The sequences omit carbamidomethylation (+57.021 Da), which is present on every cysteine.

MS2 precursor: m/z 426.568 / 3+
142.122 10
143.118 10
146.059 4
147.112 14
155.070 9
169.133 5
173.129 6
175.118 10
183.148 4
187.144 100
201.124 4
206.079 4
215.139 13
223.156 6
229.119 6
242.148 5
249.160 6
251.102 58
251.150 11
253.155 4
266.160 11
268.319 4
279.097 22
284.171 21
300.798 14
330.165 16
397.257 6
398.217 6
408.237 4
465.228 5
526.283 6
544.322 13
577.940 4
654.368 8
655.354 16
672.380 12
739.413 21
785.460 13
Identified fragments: 147.112 (y1 +K), 284.171 (y2 +H), 397.257 (y3 +L), 544.322 (y4 +F), 672.380 (y5 +Q), 785.460 (y6 +I), 215.139 (b2 +TI), 330.165 (b3 +D), 266.160 (y2-H2O), 655.354 (y5-NH3), 187.144 (a2), 201.124 (int ID-CO), 223.156 (int LH-CO), 229.119 (int ID), 242.148 (int IQ), 251.102 (int DY-CO), 251.150 (int LH), 279.097 (int DY), 398.217 (int FLH)
Peptide call: TIDYIQFLHK
P(correct): 99%
PTMs: none
Molecular formula: C61H92N14O16
Calculated monoisotopic mass: 1276.6816 Da
Cleavages seen: 8 of 9
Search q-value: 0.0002
Protein: Max-like protein X (Mlx, A2VCV8)
Species: Rattus norvegicus
Residues the ladder does not order: T1-I2

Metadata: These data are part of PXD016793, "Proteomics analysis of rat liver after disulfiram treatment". Taxonomy: Rattus norvegicus. Conditions of this sample: strain: Sprague-Dawley; material: liver; treatment: none (standard diet alone); dose: 0 mg/kg body weight; medium: standard diet; time: 12 weeks. The peptides result from digestion with trypsin. Fragmentation: HCD; instrument: Q Exactive.